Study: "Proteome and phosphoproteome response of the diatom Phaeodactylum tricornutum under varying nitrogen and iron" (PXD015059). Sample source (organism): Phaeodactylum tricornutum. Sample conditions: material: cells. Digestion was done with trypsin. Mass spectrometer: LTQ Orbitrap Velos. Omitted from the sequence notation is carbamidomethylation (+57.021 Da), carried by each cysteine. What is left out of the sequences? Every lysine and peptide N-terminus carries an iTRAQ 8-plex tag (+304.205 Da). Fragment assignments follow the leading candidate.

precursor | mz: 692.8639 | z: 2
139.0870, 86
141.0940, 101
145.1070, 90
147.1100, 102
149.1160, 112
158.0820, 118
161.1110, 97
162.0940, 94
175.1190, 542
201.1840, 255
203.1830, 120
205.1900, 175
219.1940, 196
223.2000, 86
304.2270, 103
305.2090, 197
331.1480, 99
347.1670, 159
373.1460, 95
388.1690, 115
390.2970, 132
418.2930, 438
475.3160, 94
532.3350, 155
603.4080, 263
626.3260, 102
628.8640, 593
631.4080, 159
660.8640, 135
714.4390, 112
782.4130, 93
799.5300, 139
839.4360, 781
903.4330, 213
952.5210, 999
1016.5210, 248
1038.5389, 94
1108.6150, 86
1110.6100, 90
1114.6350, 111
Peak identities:
175.1190,y1
305.2090,tag ion
347.1670,y3
390.2970,a1
418.2930,b1
475.3160,b2
532.3350,b3
603.4080,a4
631.4080,b4
660.8640,precursor-64^2
714.4390,b5-64
903.4330,y9-64
Best hit: IGGVM[Oxidation]IM[Oxidation]GDR (0.99)
Mods: oxidation on M5 and oxidation on M7
Explained intensity: 33%
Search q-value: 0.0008
Protein match: Mg-protoporphyrin IX chelatase (chlI, A0A6B9XTZ5)
Organism: Phaeodactylum tricornutum
Neutral mass: 1383.713 Da